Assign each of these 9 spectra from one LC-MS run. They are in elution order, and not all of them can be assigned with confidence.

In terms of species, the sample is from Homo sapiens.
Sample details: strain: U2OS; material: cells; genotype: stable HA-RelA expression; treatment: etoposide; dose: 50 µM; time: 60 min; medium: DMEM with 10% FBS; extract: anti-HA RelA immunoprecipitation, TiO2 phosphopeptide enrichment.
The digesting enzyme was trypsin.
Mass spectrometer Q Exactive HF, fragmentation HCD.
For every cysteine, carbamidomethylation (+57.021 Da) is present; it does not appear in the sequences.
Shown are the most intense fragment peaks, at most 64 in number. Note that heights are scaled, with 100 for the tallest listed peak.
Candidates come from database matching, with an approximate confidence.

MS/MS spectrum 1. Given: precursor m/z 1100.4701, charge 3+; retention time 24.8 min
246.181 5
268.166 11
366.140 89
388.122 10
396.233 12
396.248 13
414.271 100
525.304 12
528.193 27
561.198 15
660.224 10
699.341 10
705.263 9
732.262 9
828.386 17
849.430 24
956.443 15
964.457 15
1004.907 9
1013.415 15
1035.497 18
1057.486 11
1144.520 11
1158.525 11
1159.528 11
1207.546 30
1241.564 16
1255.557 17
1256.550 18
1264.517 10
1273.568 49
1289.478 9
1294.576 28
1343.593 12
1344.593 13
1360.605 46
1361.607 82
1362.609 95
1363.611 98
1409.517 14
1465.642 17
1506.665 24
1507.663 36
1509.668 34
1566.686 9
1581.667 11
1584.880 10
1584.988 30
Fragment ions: y2 at 246.181 | y4 at 414.271 | y7 at 849.430 | y8 at 964.457 | y9 at 1035.497 | y11 at 1207.546 | y12 at 1294.576 | y14 at 1465.642 | y19^2 at 1013.415 | b6 at 699.341 | b7 at 828.386 | b8 at 956.443 | b9 at 1057.486 | b10 at 1144.520 | b11 at 1273.568 | y5-NH3 at 525.304 | y19-NH3^2 at 1004.907 | b11-H2O at 1255.557 | b11-NH3 at 1256.550 | internal PAV at 268.166 | internal PSNM(ox)D at 561.198
Peptide matches:
  KQEAQNEQTSEPSNM(ox)DGNSGDADCFQPAVK isolated at M+1, probability 90%
Share of listed intensity explained: 37% | Source protein: General transcription factor IIH subunit 1 (GTF2H1, P32780) | Protein positions: 321-350 | Protein's organism: Homo sapiens | Order not shown by the fragments: K1-N6, P12-D16, G17-N18, G20-D21, C24-Q26, P27-A28, V29-K30

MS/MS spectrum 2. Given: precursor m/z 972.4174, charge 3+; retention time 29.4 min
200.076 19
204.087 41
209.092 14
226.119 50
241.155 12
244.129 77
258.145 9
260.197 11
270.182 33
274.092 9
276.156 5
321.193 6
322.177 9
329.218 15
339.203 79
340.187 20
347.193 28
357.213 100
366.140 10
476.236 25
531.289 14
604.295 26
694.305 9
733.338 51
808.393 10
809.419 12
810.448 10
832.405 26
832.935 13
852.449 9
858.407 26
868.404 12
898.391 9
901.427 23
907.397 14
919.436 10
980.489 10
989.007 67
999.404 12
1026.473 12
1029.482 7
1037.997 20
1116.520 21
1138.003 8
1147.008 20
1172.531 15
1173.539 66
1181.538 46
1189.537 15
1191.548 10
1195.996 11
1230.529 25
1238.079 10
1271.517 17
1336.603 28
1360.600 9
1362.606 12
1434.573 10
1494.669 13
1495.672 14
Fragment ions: y2 at 276.156 | y3 at 347.193 | y4 at 476.236 | y5 at 604.295 | y6 at 733.338 | y7 at 832.405 | y8 at 999.404 | y11 at 1271.517 | y12 at 1434.573 | b2 at 244.129 | b3 at 357.213 | y2-H2O at 258.145 | y8-H3PO4 at 901.427 | y9-H3PO4 at 1029.482 | y10-H3PO4 at 1116.520 | y11-H3PO4 at 1173.539 | y12-H3PO4 at 1336.603 | y14-H3PO4 at 1494.669 | y22-H3PO4^2 at 1230.529 | b2-H2O at 226.119 | b3-H2O at 339.203 | b3-NH3 at 340.187 | b8-H3PO4 at 852.449 | a3 at 329.218 | y14-H3PO4 M+1 at 1495.672
Peptide matches:
  DKLPST(ph)EVKEDSAYGSQS(ph)VEQEAEK isolated at M+1, probability 45%
  DKLPS(ph)TEVKEDSAYGSQS(ph)VEQEAEK isolated at M+1, probability 35%
  DKLPSTEVKEDS(ph)AYGSQS(ph)VEQEAEK isolated at M+1, probability 5%
Source protein: Isoform 4 of Nuclear factor NF-kappa-B p100 subunit (NFKB2, Q00653-4) | Protein positions: 854-878 | Protein's organism: Homo sapiens

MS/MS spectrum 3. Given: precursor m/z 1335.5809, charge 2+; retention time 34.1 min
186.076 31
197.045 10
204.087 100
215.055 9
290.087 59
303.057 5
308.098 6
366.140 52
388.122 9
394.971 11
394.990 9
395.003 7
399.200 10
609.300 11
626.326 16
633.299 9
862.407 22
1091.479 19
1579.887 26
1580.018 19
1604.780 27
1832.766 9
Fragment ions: y5 at 633.299 | y8 at 862.407 | y11 at 1091.479 | b4 at 399.200 | b6 at 626.326 | y19-H3PO4 at 1832.766 | b6-NH3 at 609.300
Peptide matches:
  NVNANLLAEAGTS(ph)QDGGDAGTSHDFK isolated at M+1, probability 45%
  NVNANLLAEAGT(ph)SQDGGDAGTSHDFK isolated at M+1, probability 15%

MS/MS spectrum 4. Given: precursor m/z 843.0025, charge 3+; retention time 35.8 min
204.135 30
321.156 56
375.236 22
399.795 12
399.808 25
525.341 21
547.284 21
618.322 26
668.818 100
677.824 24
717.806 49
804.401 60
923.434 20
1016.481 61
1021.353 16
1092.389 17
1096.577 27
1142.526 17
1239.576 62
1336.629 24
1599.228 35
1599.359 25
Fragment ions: y3 at 375.236 | y5 at 547.284 | y6 at 618.322 | y7 at 804.401 | y9 at 1016.481 | y13^2 at 717.806 | b10 at 1021.353 | b11 at 1092.389 | y11-H3PO4 at 1142.526 | y12-H3PO4 at 1239.576 | y13-H3PO4 at 1336.629 | y13-H3PO4^2 at 668.818
Peptide matches:
  M(ox)GAQQDDGSDAPPGS(ph)PDWAGDVTR isolated at M+1, probability 90%
Share of listed intensity explained: 64% | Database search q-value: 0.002 | Source protein: Rho guanine nucleotide exchange factor 17 (ARHGEF17, Q96PE2) | Protein positions: 605-628 | Protein's organism: Homo sapiens | Order not shown by the fragments: M1-D10, P12-S15, P16-D17, G20-D21, V22-R24

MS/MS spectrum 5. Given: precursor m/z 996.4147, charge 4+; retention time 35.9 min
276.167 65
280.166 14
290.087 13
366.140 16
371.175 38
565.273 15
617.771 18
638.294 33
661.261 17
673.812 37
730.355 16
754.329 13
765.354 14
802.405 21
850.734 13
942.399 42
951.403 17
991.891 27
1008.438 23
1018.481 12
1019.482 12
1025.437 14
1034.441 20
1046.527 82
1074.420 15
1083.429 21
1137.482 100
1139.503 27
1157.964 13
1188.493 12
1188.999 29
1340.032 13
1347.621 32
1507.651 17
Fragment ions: y2 at 276.167 | y7 at 802.405 | y9 at 1018.481 | b6 at 565.273 | b8 at 765.354 | b10 at 1008.438 | b11 at 1137.482 | b12^2 at 617.771 | b13 at 1347.621 | b14 at 1507.651 | b14^2 at 754.329 | y18-H3PO4^2 at 951.403 | y20-H3PO4^2 at 1083.429 | y22-H3PO4^2 at 1188.493 | internal PLC at 371.175 | y9 M+1 at 1019.482 | y22-H3PO4^2 M+1 at 1188.999
Peptide matches:
  AGADIHAENEEPLCPLPS(ph)PPTSDSDS(ph)DSEGPEKDTR isolated at M+2, probability 30%
  AGADIHAENEEPLCPLPS(ph)PPTSDS(ph)DSDSEGPEKDTR isolated at M+2, probability 25%
  AGADIHAENEEPLCPLPS(ph)PPTS(ph)DSDSDSEGPEKDTR isolated at M+2, probability 20%
  AGADIHAENEEPLCPLPS(ph)PPT(ph)SDSDSDSEGPEKDTR isolated at M+2, probability 5%
Source protein: Nuclear factor NF-kappa-B p100 subunit (NFKB2, Q00653) | Protein positions: 690-725 | Protein's organism: Homo sapiens

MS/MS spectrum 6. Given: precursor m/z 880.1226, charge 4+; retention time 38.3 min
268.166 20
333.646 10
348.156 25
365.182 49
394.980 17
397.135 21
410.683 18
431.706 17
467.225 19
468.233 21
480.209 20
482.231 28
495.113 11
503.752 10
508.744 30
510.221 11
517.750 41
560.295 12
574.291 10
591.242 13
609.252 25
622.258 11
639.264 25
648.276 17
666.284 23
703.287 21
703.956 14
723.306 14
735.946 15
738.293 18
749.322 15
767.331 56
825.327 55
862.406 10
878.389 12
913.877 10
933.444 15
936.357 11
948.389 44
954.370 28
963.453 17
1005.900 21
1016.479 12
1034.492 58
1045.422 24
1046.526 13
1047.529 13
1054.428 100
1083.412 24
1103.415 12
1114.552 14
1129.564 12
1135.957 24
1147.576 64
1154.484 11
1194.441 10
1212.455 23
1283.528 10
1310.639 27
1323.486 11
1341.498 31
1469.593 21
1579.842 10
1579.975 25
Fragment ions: y5 at 648.276 | y8 at 1034.492 | y8^2 at 517.750 | y9 at 1147.576 | y9^2 at 574.291 | b9 at 1045.422 | b15^2 at 936.357 | y8-H2O at 1016.479 | y8-H2O^2 at 508.744 | y9-H2O at 1129.564
Peptide matches:
  VDGYETDHQDYCEVCQQGGEIILCDTCPR, probability 60%

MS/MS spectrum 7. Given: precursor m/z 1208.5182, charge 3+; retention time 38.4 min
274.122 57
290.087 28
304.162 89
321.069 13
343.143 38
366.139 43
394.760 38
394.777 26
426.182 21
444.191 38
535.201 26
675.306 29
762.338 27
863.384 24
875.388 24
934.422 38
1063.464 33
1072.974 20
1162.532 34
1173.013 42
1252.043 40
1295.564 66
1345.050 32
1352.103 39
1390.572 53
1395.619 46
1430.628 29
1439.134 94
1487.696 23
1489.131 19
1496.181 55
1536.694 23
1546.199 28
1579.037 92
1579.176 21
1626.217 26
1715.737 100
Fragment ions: y2 at 304.162 | y6 at 675.306 | y7 at 762.338 | y8 at 863.384 | y9 at 934.422 | y10 at 1063.464 | b2 at 274.122 | b4 at 535.201 | b24^2 at 1345.050 | y13-H3PO4 at 1390.572 | y16-H3PO4 at 1715.737 | y20-H3PO4^2 at 1072.974 | y22-H3PO4^2 at 1173.013 | y24-H3PO4^2 at 1252.043 | y25-H3PO4^2 at 1295.564 | y26-H3PO4^2 at 1352.103 | y27-H3PO4^2 at 1395.619 | y28-H3PO4^2 at 1439.134 | y30-H3PO4^2 at 1546.199 | y31-H3PO4^2 at 1626.217 | b11-H2O at 1162.532 | internal CC at 321.069
Peptide matches:
  LCCTLSSLSSAAETGRDPLDS(ph)EEEATSGAQDER isolated at M+1, probability 98%
Share of listed intensity explained: 65% | Source protein: Cilia- and flagella-associated protein 410 (CFAP410, O43822) | Protein positions: 157-189 | Protein's organism: Homo sapiens | Order not shown by the fragments: L1-C2, C3-T4, L5-E23, G28-D31, E32-R33

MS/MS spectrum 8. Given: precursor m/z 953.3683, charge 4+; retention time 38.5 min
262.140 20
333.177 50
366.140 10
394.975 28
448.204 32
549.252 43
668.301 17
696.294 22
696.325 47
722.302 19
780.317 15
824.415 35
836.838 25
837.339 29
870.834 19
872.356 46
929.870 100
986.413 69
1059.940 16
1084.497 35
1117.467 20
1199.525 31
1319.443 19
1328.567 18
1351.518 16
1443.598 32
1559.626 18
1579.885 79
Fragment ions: y2 at 262.140 | y3 at 333.177 | y4 at 448.204 | y5 at 549.252 | y6 at 696.325 | y7 at 824.415 | y9 at 1084.497 | y10 at 1199.525 | y11 at 1328.567 | y12 at 1443.598 | y12^2 at 722.302 | y14^2 at 836.838 | y15^2 at 872.356 | y16^2 at 929.870 | y17^2 at 986.413 | y18^2 at 1059.940 | b6 at 696.294 | b11 at 1319.443 | b15-H3PO4^2 at 870.834 | a6 at 668.301 | y14^2 M+1 at 837.339
Peptide matches:
  SQLDDHPES(ph)DDEENFIDANDDEDMEKFTDADK isolated at M+1, probability 90%
Share of listed intensity explained: 80% | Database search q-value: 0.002 | Source protein: CCAAT/enhancer-binding protein zeta (CEBPZ, Q03701) | Protein positions: 621-652 | Protein's organism: Homo sapiens | Order not shown by the fragments: S1-H6, P7-D11, E12-N14, N19-D20, M24-E25, D31-K32

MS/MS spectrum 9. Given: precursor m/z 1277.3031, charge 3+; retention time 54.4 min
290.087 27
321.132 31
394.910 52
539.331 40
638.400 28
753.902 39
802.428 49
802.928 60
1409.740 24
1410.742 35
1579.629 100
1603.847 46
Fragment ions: y5 at 539.331 | y6 at 638.400 | y13 at 1409.740 | y14^2 at 753.902 | y15 at 1603.847 | y15^2 at 802.428 | y15^2 M+1 at 802.928 | y13 M+1 at 1410.742
Peptide matches:
  TPLVLAAPPPDS(ph)PPAEDVYDVPPPAPDLYDVPPGLR isolated at M+2, probability 30%
  TPLVLAAPPPDSPPAEDVY(ph)DVPPPAPDLYDVPPGLR isolated at M+2, probability 15%
  T(ph)PLVLAAPPPDSPPAEDVYDVPPPAPDLYDVPPGLR isolated at M+2, probability 10%